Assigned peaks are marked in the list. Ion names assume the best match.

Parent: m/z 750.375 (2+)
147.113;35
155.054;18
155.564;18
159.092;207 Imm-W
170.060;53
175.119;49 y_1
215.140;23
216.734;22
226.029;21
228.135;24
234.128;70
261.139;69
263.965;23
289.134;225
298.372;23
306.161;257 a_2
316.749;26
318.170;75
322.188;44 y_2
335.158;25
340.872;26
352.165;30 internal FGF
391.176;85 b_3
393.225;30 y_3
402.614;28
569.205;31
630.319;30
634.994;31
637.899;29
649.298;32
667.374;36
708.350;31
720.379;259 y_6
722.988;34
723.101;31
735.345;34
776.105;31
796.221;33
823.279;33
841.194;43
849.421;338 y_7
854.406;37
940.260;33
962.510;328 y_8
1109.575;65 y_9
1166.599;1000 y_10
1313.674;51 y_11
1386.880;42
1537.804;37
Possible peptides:
1) WFGFLEAQQAFR (prob. 0.99)
Matched intensity: 66%; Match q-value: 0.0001; From protein: Bifunctional glutamate/proline--tRNA ligase (Eprs1, Q8CGC7); Organism: Mus musculus

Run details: The sample under study is from Mus musculus. Conditions of this sample: material: RNA pull-down eluate from differentiated neuronal cell lysate; extract: desthiobiotinylated RNA affinity purification. The peptides result from digestion with trypsin. Note that the instrument was Q Exactive HF. The peak lists were processed by MaxQuant, which moves fragments of known charge to their 1+ m/z.